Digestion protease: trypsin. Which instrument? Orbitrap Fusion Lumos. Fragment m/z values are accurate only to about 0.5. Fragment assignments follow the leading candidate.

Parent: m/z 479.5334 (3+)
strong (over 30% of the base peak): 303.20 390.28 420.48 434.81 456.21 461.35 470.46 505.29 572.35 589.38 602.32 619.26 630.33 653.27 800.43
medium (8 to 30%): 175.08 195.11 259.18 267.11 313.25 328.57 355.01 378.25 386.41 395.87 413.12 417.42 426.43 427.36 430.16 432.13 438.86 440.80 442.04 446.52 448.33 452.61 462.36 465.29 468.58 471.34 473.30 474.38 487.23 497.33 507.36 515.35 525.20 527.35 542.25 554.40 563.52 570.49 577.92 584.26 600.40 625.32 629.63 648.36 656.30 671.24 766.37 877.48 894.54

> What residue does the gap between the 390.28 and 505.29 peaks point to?
The gap comes to 115.01. The residue that fits is aspartate (D), residue mass 115.03.

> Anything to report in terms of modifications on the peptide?
Yep: oxidation on M2.

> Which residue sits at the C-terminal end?
Arginine [R].

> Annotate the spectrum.
175.08  y1 +R
303.20  y3 +GA
390.28  y4 +S
505.29  y5 +D
619.26  y6 +N
766.37  y7 +F
671.24  b5
487.23  y5-H2O
525.20  b4-H2O
653.27  b5-H2O
378.25  a3

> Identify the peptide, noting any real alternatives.
EM[Oxidation]EHQFNDSGAR
Match confidence: 99%
Could also be: n/a

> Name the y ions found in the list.
y1, y3, y4, y5, y6 and y7.

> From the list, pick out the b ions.
b5.

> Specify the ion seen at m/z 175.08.
m/z 175.08 is due to y1, that is, the last residue (R), charge 1+.

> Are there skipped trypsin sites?
None were missed.